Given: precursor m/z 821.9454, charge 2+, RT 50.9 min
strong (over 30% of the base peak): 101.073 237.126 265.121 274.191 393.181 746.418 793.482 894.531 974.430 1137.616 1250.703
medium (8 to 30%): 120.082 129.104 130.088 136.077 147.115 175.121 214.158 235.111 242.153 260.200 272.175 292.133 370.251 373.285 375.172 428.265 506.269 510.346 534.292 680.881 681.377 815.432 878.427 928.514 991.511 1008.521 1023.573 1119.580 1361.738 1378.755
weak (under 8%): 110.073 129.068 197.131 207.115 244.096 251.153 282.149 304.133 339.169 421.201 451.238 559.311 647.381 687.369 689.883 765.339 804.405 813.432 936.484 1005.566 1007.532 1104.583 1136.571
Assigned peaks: 147.115 (y1), 260.200 (y2), 373.285 (y3), 510.346 (y4), 793.482 (y6), 894.531 (y7), 1023.573 (y8), 1137.616 (y9), 1250.703 (y10), 1378.755 (y11), 689.883 (y11++), 265.121 (b2), 393.181 (b3), 506.269 (b4), 129.104 (y1-H2O), 130.088 (y1-NH3), 1005.566 (y8-H2O), 1361.738 (y11-NH3), 680.881 (y11-H2O++), 681.377 (y11-NH3++), 375.172 (b3-H2O), 237.126 (a2), 813.432 (precursor-NH3++), 214.158 (QI-CO internal), 242.153 (QI internal), 244.096 (NE internal), 251.153 (HI internal), 292.133 (YQ internal), 421.201 (PWH internal), 534.292 (PWHI internal), 101.073 (immonium Q), 110.073 (immonium H), 136.077 (immonium Y)
Possible peptides:
1) TYQINETPWHILK (0.99)
Precursor mass error: +15.1 ppm
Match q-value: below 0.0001
Precursor neutral mass: 1641.876 Da
Residues the ladder does not order: T1-Y2, P8-W9

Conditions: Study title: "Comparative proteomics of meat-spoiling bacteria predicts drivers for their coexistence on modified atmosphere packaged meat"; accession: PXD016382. Sample details: material: bacterial cells; medium: meat simulation medium; time: exponential growth phase. Proteolysis: trypsin. Instrument: Q Exactive HF-X (fragmentation by HCD).